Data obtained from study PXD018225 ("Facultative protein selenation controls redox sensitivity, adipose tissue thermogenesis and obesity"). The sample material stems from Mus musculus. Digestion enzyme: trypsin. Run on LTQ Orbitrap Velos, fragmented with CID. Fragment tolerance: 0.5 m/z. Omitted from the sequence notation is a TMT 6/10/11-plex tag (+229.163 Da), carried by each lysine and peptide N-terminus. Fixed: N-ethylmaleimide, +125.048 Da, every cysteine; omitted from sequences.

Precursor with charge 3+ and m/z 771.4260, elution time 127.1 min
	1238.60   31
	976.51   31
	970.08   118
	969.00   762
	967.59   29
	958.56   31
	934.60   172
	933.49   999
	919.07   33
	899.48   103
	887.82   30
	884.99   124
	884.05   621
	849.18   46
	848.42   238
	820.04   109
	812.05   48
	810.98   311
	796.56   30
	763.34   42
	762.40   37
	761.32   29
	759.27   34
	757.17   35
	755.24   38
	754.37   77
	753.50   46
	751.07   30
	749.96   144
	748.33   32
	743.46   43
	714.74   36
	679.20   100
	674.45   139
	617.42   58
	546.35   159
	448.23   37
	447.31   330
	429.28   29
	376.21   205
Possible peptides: {"DLNCVPEIADTLGAVAK": 0.99}
Calculated mass: 2311.2499 Da; Precursor error: +2.7 ppm; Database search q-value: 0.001; From protein: Protein arginine N-methyltransferase 5 (Prmt5, Q8CIG8); Protein's organism: Mus musculus; Precursor neutral mass: 2311.256 Da; Order not fixed by the main ion series: D1-C4, P6-I8, A9-T11
Peak labels: b15++ = 933.49; b16++ = 969.00; b14++ = 884.05; y2 = 447.31; b12-H2O++ = 810.98; b13++ = 848.42; y1 = 376.21; y3 = 546.35; y5 = 674.45; b12++ = 820.04; b5 = 899.48; b11-H2O++ = 754.37; y4 = 617.42; b11++ = 763.34; y2 iso1 = 448.23; y13++ = 757.17; y15-H2O++ = 919.07; b8 = 1238.60; y2-H2O = 429.28